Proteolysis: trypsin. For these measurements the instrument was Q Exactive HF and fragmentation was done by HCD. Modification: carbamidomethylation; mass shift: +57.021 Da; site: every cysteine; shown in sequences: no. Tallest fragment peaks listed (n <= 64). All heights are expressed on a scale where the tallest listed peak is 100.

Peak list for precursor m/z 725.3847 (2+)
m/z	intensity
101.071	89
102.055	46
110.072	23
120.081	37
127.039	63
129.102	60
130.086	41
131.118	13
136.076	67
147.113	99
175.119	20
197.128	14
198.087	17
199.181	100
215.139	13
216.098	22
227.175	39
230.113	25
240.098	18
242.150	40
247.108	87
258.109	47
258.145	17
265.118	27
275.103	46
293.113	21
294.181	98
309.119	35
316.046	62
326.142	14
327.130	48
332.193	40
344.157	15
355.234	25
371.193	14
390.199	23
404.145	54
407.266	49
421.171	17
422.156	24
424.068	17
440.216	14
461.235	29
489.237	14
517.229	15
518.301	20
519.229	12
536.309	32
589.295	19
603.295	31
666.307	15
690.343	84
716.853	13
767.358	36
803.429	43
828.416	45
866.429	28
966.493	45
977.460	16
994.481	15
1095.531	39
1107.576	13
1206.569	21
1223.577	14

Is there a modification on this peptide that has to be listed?
None to report.

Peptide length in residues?
Its length is 12 residues.

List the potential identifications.
- ILQEYITQEGQK: 99%

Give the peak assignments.
- 147.11: y1+
- 332.19: y3+
- 461.24: y4+
- 589.30: y5+
- 690.34: y6+
- 803.43: y7+
- 966.49: y8+
- 1095.53: y9+
- 227.18: b2+
- 355.23: b3+
- 129.10: y1-H2O+
- 130.09: y1-NH3+
- 258.15: y2-NH3+
- 1206.57: y10-NH3+
- 603.30: y10-H2O++
- 199.18: a2+
- 371.19: int(LQE)
- 421.17: int(QEY)
- 101.07: immonium Q
- 102.06: immonium E
- 136.08: immonium Y

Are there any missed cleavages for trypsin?
No missed sites.